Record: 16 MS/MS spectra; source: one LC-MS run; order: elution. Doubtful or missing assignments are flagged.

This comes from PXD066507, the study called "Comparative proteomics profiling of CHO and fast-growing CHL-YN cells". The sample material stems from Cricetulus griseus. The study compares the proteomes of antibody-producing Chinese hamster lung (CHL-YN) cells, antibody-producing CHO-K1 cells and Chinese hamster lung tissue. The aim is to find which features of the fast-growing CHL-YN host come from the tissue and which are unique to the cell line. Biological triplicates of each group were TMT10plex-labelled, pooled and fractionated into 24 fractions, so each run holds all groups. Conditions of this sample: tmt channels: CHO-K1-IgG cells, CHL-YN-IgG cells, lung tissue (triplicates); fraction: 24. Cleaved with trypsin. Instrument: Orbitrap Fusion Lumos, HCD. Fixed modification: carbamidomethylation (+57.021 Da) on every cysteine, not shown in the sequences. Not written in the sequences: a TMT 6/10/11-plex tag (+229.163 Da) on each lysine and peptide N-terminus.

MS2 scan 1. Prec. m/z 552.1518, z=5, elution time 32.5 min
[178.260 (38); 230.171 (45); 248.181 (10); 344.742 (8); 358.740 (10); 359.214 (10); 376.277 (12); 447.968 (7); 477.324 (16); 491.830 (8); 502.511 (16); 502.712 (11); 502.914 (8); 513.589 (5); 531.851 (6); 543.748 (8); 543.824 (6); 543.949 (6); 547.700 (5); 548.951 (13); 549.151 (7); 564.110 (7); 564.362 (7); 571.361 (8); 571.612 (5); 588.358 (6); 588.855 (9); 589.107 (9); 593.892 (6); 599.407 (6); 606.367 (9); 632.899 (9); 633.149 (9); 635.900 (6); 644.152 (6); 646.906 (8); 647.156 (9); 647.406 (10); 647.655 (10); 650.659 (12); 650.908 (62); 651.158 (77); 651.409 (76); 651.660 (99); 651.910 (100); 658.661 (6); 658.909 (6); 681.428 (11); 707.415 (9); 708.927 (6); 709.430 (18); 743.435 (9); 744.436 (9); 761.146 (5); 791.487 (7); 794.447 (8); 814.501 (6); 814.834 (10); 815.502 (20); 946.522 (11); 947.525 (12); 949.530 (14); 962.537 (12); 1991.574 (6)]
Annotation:
mz,ion
230.171,intact tag
358.740,b2++
359.214,b1
376.277,y1
477.324,y2
588.358,y3-H2O
606.367,y3
707.415,y4
708.927,y9++
794.447,y5
962.537,y7
ID: EKPAVKPKPASTETK
ID confidence: highly likely, 90%

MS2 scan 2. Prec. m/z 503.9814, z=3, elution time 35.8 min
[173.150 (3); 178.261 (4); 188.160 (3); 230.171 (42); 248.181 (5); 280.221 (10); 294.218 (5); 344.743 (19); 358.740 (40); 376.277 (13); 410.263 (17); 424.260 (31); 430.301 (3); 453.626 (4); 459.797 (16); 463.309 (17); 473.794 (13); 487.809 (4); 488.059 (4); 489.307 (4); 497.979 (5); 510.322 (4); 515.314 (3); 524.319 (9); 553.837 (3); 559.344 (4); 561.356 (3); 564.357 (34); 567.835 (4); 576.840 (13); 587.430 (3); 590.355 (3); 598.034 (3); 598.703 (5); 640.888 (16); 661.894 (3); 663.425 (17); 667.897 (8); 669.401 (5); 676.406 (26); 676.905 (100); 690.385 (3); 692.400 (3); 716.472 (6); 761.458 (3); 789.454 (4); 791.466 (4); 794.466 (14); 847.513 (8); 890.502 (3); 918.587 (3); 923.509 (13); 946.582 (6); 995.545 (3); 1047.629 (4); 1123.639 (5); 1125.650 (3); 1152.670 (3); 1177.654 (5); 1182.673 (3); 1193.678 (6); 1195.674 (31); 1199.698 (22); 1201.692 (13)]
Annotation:
mz,ion
230.171,intact tag
294.218,b1++
358.740,b2++
376.277,y1
424.260,b3++
463.309,y2
473.794,b4++
497.979,precursor-H2O+++
515.314,b5-H2O++
524.319,b5++
564.357,y3
567.835,b6++
587.430,b1
663.425,y4
716.472,b2
794.466,y5
847.513,b3
918.587,a4
923.509,y6
946.582,b4
1047.629,b5
ID: KEMVTSK
ID confidence: almost certain, 99%

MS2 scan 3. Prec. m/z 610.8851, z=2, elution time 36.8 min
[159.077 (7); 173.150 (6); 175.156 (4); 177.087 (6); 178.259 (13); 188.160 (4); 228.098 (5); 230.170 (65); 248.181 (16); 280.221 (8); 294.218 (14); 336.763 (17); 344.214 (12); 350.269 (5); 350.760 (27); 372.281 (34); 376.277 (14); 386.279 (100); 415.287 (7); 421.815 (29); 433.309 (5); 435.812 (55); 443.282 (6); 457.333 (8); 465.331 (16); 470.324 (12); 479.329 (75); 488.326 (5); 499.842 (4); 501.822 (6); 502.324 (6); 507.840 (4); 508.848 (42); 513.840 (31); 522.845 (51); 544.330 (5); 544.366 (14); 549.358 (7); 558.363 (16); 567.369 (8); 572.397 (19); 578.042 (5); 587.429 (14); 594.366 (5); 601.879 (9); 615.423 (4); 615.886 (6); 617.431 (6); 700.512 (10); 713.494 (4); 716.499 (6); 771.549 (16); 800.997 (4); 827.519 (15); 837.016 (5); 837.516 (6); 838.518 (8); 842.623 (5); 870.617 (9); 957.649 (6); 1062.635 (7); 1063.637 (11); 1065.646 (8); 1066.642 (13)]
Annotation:
mz,ion
159.077,y2-H2O
177.087,y2
230.170,intact tag
435.812,b4++
470.324,b5-H2O++
479.329,b5++
513.840,b6-H2O++
522.845,b6++
549.358,b7-H2O++
558.363,b7++
587.429,b1
601.879,precursor-H2O++
700.512,b2
771.549,b3
842.623,a4
870.617,b4
957.649,b5
ID: KLAVSSAS
ID confidence: highly likely, 85%

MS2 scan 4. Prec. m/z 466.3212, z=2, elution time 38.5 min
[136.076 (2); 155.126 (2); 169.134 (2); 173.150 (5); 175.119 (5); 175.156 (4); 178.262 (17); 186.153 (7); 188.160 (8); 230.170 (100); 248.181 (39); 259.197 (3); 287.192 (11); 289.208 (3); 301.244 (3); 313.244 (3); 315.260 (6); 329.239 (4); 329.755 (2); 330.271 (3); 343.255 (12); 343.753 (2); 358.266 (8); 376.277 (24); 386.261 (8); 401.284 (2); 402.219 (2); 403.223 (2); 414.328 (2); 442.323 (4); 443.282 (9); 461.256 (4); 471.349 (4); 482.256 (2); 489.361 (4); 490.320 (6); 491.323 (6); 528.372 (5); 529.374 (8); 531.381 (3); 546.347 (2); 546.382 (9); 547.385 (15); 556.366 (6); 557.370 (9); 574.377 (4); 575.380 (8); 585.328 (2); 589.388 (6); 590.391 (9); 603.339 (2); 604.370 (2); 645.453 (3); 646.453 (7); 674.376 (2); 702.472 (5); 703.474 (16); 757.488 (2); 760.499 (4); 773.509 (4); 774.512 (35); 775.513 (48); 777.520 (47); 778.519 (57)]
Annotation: -
ID: not identified

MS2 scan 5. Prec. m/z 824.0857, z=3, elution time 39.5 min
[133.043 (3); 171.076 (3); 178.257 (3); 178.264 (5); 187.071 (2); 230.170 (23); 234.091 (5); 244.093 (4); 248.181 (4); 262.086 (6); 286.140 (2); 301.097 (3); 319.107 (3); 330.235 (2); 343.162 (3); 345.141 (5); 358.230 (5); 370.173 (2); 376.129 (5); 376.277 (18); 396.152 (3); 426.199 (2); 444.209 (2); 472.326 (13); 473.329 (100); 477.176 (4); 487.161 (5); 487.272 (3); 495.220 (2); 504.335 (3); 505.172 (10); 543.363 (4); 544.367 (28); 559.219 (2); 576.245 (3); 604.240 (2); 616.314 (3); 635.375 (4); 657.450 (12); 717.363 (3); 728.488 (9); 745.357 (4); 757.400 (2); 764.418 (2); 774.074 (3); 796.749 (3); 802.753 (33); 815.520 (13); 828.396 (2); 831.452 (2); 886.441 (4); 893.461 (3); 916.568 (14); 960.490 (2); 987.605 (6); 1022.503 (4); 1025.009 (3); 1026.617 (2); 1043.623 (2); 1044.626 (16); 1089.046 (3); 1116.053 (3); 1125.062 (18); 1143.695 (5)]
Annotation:
mz,ion
230.170,intact tag
330.235,a1
358.230,b1
376.277,y1
487.272,b2
504.335,y2
616.314,b3
635.375,y3
717.363,a4
745.357,b4
764.418,y4
802.753,precursor-CH4SO+++
828.396,b5-CH4SO
893.461,y5
1022.503,y6
ID: QEEEM(ox)QAKEEEMQK
ID confidence: highly likely, 90%

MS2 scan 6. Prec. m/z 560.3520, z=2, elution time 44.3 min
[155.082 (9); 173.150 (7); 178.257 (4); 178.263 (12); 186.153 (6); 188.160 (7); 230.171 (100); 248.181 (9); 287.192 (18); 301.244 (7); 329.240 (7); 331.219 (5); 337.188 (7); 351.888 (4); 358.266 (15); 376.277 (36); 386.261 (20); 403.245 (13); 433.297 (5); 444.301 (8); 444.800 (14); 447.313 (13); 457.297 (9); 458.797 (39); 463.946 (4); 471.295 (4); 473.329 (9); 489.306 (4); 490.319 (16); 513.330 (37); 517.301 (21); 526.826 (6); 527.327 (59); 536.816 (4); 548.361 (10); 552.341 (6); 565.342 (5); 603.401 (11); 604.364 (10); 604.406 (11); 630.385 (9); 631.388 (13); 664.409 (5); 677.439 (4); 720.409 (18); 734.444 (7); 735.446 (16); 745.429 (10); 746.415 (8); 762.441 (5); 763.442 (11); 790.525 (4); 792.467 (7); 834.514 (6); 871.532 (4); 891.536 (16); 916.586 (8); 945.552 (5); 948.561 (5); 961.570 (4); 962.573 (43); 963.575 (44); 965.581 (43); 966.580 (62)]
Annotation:
mz,ion
230.171,intact tag
358.266,y1-H2O
376.277,y1
433.297,y2
489.306,a3
490.319,y3
517.301,b3
603.401,y4
630.385,b4
ID: MVGIGGK
ID confidence: highly likely, 90%

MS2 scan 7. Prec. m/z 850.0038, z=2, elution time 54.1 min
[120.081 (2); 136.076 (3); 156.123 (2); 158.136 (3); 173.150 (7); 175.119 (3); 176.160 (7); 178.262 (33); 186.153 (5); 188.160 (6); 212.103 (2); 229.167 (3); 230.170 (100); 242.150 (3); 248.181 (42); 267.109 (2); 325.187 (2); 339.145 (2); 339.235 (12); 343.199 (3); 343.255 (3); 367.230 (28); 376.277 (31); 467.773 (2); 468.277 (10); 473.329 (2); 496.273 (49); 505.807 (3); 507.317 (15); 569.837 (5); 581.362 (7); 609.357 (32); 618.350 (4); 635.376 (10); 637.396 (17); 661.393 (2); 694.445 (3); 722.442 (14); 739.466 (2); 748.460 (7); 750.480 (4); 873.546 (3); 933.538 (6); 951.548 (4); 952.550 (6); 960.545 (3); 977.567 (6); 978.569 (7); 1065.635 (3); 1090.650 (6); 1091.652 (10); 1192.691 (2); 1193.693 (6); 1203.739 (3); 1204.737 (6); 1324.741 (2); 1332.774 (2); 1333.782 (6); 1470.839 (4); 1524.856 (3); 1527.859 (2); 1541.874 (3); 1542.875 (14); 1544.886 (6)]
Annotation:
mz,ion
230.170,intact tag
242.150,int. IQ
325.187,int. IQT-H2O
339.235,a1
343.199,int. IQT
367.230,b1
376.277,y1
468.277,a2
496.273,b2
507.317,y2
581.362,a3
609.357,b3
618.350,y3-NH3
635.376,y3
694.445,a4
722.442,b4
748.460,y4
933.538,b6-H2O
951.548,b6
960.545,y6-NH3
977.567,y6
1090.650,y7
1192.691,b8
1203.739,y8
1332.774,y9
ID: HEIIQTLQMK
ID confidence: almost certain, 99%

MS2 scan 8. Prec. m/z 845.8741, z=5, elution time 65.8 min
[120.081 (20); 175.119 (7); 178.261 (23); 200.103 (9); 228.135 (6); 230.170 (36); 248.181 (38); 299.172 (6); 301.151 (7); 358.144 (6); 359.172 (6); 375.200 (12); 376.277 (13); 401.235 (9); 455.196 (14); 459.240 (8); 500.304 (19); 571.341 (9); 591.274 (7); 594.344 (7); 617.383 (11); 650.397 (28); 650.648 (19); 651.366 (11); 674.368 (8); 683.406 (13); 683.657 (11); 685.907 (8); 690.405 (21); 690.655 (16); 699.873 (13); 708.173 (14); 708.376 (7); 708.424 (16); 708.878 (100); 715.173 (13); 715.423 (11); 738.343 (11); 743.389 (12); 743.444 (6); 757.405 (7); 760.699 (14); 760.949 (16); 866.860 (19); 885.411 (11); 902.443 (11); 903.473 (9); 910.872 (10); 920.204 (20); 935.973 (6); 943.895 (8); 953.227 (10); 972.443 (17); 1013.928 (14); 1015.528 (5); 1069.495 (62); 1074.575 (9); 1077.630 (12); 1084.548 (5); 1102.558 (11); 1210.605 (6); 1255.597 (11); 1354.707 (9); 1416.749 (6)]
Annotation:
mz,ion
120.081,immonium F
175.119,y1
230.170,intact tag
375.200,y3
591.274,y5
738.343,y6
866.860,b15+++
885.411,y7
920.204,b16+++
953.227,b17+++
972.443,y8
1069.495,y9
1255.597,y11
ID: LKETAENNLKKPVTDCVISVPSFFTDAER
ID confidence: highly likely, 90%

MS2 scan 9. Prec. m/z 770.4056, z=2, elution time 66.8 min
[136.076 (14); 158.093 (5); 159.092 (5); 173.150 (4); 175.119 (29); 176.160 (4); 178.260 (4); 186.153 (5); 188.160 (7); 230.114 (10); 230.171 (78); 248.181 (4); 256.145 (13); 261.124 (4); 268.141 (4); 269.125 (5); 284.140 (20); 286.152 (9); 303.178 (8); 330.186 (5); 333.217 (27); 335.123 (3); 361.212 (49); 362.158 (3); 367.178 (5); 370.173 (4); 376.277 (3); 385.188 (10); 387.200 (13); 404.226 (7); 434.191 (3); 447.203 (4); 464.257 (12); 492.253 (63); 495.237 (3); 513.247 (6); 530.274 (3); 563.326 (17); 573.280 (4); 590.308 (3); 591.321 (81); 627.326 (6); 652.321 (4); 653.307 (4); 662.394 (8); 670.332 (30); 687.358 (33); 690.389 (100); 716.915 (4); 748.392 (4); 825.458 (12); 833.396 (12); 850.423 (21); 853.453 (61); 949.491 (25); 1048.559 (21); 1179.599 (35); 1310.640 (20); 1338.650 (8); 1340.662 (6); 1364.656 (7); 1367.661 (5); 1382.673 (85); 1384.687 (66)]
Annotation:
mz,ion
136.076,immonium Y
158.093,y1-NH3
159.092,immonium W
175.119,y1
230.114,int. TQ
230.171,intact tag
256.145,int. PW-CO
261.124,int. YP
284.140,int. PW
286.152,y2-NH3
303.178,y2
330.186,int. MVV
333.217,a1
361.212,b1
367.178,int. PWT-H2O
385.188,int. PWT
387.200,y3-NH3
404.226,y3
447.203,int. YPW
464.257,a2
492.253,b2
513.247,int. PWTQ
563.326,a3
573.280,y4-NH3
590.308,y4
591.321,b3
662.394,a4
670.332,y5-NH3
687.358,y5
690.389,b4
825.458,a5
833.396,y6-NH3
850.423,y6
853.453,b5
949.491,y7
1048.559,y8
1179.599,y9
ID: MMVVYPWTQR
ID confidence: almost certain, 99%

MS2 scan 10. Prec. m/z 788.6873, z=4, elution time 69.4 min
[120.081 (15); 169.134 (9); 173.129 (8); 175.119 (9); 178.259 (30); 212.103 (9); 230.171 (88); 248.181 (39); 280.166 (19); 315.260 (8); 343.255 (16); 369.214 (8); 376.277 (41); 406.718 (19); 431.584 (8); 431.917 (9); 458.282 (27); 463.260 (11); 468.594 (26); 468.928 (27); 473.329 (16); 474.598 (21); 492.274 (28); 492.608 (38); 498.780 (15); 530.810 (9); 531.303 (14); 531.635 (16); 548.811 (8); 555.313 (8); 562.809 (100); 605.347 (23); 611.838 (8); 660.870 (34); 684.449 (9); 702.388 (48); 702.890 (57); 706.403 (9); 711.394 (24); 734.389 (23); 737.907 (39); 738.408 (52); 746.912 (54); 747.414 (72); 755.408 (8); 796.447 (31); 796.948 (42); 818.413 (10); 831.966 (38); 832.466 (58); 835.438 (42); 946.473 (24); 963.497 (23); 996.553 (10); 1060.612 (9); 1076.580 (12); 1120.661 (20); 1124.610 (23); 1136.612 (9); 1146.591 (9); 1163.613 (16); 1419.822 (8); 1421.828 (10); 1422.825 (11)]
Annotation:
mz,ion
230.171,intact tag
369.214,int. PVTA
406.718,b5++
463.260,b6++
498.780,b7++
562.809,b8++
605.347,y3
660.870,b10++
702.388,b11-H2O++
702.890,b11-H2O++ M+1
711.394,b11++
734.389,y4
737.907,b12-H2O++
738.408,b12-H2O++ M+1
746.912,b12++
747.414,b12++ M+1
755.408,b4
796.447,b13++
796.948,b13++ M+1
818.413,y5-NH3
831.966,b14++
832.466,b14++ M+1
835.438,y5
946.473,y6-NH3
963.497,y6
996.553,b7
1060.612,b8-CH4SO
1076.580,y7
1124.610,b8
1146.591,y8-NH3
1163.613,y8
ID: M(ox)QLHGIAQPVTAVALAAASLQTEKDN
ID confidence: almost certain, 99%

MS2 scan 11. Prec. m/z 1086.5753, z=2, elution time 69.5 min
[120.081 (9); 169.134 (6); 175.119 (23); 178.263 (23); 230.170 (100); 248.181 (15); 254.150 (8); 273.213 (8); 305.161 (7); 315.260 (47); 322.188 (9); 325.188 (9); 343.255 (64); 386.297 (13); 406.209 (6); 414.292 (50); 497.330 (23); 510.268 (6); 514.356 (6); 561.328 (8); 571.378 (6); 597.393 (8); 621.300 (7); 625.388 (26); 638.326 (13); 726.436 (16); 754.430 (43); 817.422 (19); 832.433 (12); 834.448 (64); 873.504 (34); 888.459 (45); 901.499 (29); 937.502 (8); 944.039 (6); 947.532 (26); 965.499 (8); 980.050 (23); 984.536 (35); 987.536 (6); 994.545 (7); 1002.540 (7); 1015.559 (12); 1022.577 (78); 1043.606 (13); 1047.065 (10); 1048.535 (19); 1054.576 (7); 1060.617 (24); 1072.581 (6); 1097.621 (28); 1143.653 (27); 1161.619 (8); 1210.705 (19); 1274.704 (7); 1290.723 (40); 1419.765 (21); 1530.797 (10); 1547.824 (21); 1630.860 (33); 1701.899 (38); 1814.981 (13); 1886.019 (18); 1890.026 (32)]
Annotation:
mz,ion
120.081,immonium F
175.119,y1
230.170,intact tag
254.150,int. PVG
305.161,y2-NH3
315.260,a1
322.188,y2
325.188,int. PVGA
343.255,b1
386.297,a2
406.209,y3-NH3
414.292,b2
497.330,b3-CH4SO
510.268,y4
561.328,b3
621.300,y6-NH3
625.388,b4-CH4SO
638.326,y6
754.430,b5-CH4SO
817.422,y8-NH3
834.448,y8
901.499,b6-CH4SO
937.502,a6
947.532,y9
965.499,b6
1048.535,b7-CH4SO
1054.576,precursor-CH4SO++
1060.617,y10
1143.653,y11-CH4SO
1161.619,b8-CH4SO
1274.704,b9-CH4SO
1290.723,y12-CH4SO
1419.765,y13-CH4SO
1547.824,y14-CH4SO
ID: LAM(ox)QEFM(ox)ILPVGASTFR
ID confidence: almost certain, 99%

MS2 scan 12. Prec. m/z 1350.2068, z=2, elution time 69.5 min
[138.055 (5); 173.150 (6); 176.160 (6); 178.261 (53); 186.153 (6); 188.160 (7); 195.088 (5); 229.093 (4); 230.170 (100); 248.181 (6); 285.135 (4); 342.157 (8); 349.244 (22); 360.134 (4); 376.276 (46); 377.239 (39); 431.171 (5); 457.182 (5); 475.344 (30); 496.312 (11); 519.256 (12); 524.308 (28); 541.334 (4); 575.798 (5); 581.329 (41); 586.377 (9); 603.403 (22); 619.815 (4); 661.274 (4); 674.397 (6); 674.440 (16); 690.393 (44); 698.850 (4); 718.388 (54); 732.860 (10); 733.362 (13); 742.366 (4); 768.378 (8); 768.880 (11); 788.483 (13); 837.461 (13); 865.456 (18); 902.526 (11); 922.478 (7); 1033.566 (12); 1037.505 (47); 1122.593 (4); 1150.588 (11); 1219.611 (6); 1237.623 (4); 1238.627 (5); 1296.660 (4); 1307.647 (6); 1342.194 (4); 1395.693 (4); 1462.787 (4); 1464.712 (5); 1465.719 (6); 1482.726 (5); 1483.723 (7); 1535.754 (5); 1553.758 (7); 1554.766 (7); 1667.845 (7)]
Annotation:
mz,ion
195.088,int. GH
229.093,int. NN
230.170,intact tag
285.135,int. HF
342.157,int. FGH
349.244,a1
360.134,int. MNN
376.276,y1
377.239,b1
431.171,int. MNNA
457.182,int. HFGD
475.344,y2
496.312,a2
524.308,b2
581.329,b3
586.377,y3-NH3
603.403,y3
674.440,y4
690.393,a4
718.388,b4
732.860,b12-H2O++
733.362,b12-H2O++ M+1
768.378,b13-H2O++
768.880,b13-H2O++ M+1
788.483,y5
837.461,a5
865.456,b5
902.526,y6
922.478,b6
1033.566,y7
1037.505,b7
1122.593,a8
1150.588,b8
1219.611,b9-H2O
1237.623,b9
1238.627,b9 M+1
1395.693,b11
1462.787,y12
1464.712,b12-H2O
1465.719,b12-H2O M+1
1482.726,b12
1483.723,b12 M+1
1535.754,b13-H2O
1553.758,b13
1554.766,b13 M+1
ID: FFGHFGDLSSASAIMNNAQVK
ID confidence: almost certain, 99%

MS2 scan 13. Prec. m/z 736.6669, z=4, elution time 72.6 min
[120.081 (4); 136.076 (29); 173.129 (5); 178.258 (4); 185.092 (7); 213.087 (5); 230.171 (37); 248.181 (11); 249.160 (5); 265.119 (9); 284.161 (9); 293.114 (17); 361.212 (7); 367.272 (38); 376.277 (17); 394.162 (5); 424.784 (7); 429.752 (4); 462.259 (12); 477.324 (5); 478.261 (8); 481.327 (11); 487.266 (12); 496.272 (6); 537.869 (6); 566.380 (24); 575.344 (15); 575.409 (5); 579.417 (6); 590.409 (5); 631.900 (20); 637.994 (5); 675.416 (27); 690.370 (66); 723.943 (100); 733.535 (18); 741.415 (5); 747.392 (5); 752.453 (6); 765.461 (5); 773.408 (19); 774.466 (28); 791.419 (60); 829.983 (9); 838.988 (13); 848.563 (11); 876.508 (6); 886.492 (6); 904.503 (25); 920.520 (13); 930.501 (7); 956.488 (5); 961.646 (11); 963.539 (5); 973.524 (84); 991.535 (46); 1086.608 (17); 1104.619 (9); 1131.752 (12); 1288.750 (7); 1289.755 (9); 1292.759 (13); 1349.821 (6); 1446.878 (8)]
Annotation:
mz,ion
136.076,immonium Y
185.092,int. PS
230.171,intact tag
265.119,int. YE-CO
293.114,int. YE
361.212,b1
367.272,y2++
376.277,y1
394.162,int. YET
424.784,y3++
462.259,b2
481.327,y4++
537.869,y5++
566.380,y6++
575.344,b3
631.900,y7++
675.416,y8++
690.370,b4
723.943,y9++
733.535,y2
765.461,y10-H2O++
773.408,b5-H2O
774.466,y10++
791.419,b5
829.983,y11-H2O++
838.988,y11++
848.563,y3
876.508,a6
886.492,b6-H2O
904.503,b6
920.520,y12++
961.646,y4
963.539,a7
973.524,b7-H2O
991.535,b7
1086.608,b8-H2O
1104.619,b8
1131.752,y6
1349.821,y8
1446.878,y9
ID: MTLDTLSIYETPSMGLLDKK
ID confidence: almost certain, 99%

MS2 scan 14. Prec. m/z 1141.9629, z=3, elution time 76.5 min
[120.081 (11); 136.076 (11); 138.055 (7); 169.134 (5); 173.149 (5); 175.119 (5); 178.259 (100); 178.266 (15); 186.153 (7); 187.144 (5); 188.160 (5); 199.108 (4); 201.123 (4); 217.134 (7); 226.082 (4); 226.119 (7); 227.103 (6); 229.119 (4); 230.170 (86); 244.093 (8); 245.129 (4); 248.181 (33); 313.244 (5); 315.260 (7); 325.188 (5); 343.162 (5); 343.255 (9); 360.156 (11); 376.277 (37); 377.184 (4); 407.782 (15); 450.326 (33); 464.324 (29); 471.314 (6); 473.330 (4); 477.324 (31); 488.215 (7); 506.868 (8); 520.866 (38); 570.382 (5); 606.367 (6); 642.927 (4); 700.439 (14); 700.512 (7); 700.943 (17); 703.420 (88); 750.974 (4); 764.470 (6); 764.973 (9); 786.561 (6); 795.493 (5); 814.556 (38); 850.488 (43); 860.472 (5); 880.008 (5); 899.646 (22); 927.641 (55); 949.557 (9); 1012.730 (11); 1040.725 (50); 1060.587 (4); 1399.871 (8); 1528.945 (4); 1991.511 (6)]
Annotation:
mz,ion
120.081,immonium F
199.108,int. PE-CO
201.123,int. ID-CO
217.134,int. PF-CO
227.103,int. PE
229.119,int. ID
230.170,intact tag
244.093,int. DQ
245.129,int. PF
315.260,a1
343.162,int. DLN
343.255,b1
360.156,int. PFD
376.277,y1
407.782,b3++
464.324,b4++
477.324,y2
488.215,int. PFDQ
520.866,b5++
606.367,y3
642.927,b7++
700.439,b8++
700.512,b2
700.943,b8++ M+1
703.420,y4
764.470,b9++
764.973,b9++ M+1
786.561,a3
814.556,b3
850.488,y5
899.646,a4
927.641,b4
949.557,y6
1012.730,a5
1040.725,b5
1060.587,y7-H2O
1399.871,b8
ID: IKNIIPFDQM(ox)TIDDLNEVFPETK
ID confidence: almost certain, 99%

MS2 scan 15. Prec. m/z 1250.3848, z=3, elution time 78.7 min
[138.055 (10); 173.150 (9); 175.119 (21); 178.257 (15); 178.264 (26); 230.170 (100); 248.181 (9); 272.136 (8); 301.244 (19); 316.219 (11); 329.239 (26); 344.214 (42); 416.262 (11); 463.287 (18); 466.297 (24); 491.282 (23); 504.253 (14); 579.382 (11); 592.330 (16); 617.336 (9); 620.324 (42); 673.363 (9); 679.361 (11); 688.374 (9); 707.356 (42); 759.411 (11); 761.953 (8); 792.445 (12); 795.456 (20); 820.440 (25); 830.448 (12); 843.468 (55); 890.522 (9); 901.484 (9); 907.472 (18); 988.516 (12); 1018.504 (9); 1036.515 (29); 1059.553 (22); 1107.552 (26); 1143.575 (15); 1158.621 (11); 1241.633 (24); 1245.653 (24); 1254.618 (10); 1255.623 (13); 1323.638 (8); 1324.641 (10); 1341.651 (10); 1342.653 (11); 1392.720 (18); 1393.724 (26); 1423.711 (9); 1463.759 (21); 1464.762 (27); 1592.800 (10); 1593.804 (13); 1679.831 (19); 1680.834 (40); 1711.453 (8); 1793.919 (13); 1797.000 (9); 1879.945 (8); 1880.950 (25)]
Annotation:
mz,ion
175.119,y1
230.170,intact tag
301.244,a1
329.239,b1
416.262,y4
466.297,b2
579.382,b3
673.363,y7
761.953,b10++
795.456,b5
843.468,y9
890.522,b13++
1143.575,y12
ID: VHLTDAEKGLVTGLWAKVNADAVGAEALGR
ID confidence: highly likely, 90%
Probably mixed in: NFESLSEAFSVASAAAALSQNR (2+, m/z 1250.14): b2 491.282, y4 504.253, y5 617.336, b3 620.324, y6 688.374, b4 707.356, y7 759.411, b5 820.440, y8 830.448, y9 901.484, b6 907.472, y10 988.516, b7 1036.515, y11 1059.553, b8 1107.552, y12 1158.621, y13 1245.653, b9 1254.618, b10 1341.651, y14 1392.720, y15 1463.759, y16 1592.800, y17 1679.831, y19 1879.945

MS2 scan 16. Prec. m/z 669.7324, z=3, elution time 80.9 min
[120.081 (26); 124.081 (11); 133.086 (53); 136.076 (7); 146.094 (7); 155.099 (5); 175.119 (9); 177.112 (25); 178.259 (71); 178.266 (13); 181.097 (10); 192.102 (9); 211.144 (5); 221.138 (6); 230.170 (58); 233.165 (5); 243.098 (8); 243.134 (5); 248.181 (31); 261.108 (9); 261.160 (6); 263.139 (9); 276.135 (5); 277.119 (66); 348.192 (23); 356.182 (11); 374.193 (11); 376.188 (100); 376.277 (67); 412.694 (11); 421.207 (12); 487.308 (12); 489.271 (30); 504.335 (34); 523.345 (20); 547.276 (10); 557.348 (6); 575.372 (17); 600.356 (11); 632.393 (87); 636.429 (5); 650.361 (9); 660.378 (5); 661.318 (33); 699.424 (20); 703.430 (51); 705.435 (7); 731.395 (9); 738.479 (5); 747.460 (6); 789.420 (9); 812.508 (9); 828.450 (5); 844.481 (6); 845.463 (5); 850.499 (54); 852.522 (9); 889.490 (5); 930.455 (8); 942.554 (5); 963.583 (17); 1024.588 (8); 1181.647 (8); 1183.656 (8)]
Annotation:
mz,ion
120.081,immonium F
230.170,intact tag
376.277,y1
487.308,y2-H2O
600.356,b3
699.424,b4
705.435,y4
812.508,b5
1024.588,b7-H2O
ID: LQEVIETFLSLEK
ID confidence: about even, 60%